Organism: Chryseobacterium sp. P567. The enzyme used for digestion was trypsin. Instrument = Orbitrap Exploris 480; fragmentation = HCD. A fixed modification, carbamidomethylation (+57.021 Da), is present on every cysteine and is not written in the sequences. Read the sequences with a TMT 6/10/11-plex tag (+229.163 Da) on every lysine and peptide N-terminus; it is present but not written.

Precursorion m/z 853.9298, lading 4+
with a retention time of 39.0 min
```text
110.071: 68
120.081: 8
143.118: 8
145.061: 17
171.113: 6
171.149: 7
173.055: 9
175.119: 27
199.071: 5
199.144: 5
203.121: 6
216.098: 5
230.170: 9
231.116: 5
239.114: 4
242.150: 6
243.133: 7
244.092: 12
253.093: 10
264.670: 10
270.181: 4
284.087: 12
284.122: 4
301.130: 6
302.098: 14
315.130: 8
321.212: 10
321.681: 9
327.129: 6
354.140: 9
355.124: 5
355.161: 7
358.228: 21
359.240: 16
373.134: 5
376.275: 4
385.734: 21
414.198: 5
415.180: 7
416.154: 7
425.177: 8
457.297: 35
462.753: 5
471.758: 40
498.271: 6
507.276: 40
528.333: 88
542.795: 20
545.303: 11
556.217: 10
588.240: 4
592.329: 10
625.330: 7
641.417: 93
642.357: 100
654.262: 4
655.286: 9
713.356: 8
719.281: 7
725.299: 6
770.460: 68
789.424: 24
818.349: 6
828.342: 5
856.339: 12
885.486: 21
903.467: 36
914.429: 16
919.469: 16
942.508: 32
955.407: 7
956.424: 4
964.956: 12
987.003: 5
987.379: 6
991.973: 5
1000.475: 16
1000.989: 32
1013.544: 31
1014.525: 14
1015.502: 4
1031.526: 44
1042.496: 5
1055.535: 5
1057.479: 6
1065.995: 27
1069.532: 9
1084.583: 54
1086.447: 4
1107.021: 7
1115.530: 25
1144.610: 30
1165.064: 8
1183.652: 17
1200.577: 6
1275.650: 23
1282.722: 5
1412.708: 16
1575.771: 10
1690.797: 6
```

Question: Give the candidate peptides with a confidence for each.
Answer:
1. QVALEN(deam)GAAVVMATHDYHMIQNFPGEAIR [99%]

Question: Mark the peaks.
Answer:
* 110.071 = imm. H
* 120.081 = imm. F
* 143.118 = internal VA-CO
* 145.061 = internal N(deam)G-CO
* 171.113 = internal VA
* 171.149 = internal VV-CO
* 173.055 = internal N(deam)G
* 175.119 = y1
* 199.144 = internal VV
* 203.121 = internal VM-CO
* 230.170 = tag ion
* 231.116 = internal VM
* 239.114 = internal TH
* 242.150 = internal IQ
* 243.133 = internal LE
* 244.092 = internal N(deam)GA
* 253.093 = internal HD
* 270.181 = internal AVV
* 284.087 = internal EN(deam)G-H2O
* 284.122 = internal PGE
* 301.130 = internal YH
* 302.098 = internal EN(deam)G
* 315.130 = internal N(deam)GAA
* 321.681 = y6++
* 354.140 = internal THD
* 355.161 = internal PGEA
* 358.228 = b1
* 359.240 = y3
* 373.134 = internal EN(deam)GA
* 415.180 = internal LEN(deam)G
* 416.154 = internal HDY
* 425.177 = internal ATHD
* 457.297 = b2
* 528.333 = b3
* 545.303 = y5
* 625.330 = y6-NH3
* 641.417 = b4
* 642.357 = y6
* 713.356 = b18+++
* 770.460 = b5
* 789.424 = y7
* 885.486 = b6
* 903.467 = y8
* 914.429 = y15++
* 919.469 = b16++
* 942.508 = b7
* 964.956 = y16++
* 1000.475 = y17++
* 1013.544 = b8
* 1031.526 = y9
* 1042.496 = b27+++
* 1057.479 = y18-NH3++
* 1065.995 = y18++
* 1069.532 = b18++
* 1084.583 = b9
* 1107.021 = y19-NH3++
* 1115.530 = y19++
* 1144.610 = y10
* 1165.064 = y20++
* 1183.652 = b10
* 1200.577 = y21++
* 1275.650 = y11
* 1282.722 = b11
* 1412.708 = y12
* 1575.771 = y13
* 1690.797 = y14

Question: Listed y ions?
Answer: y1, y3, y5, y6, y7, y8, y9, y10, y11, y12, y13, y14, y15, y16, y17, y18, y19, y20 and y21.

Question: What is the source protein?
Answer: Cell division ATP-binding protein FtsE (EG352_12800, A0AAD1DV90, Chryseobacterium indologenes), residues 192 to 220; number of other genes with the same peptide: 4.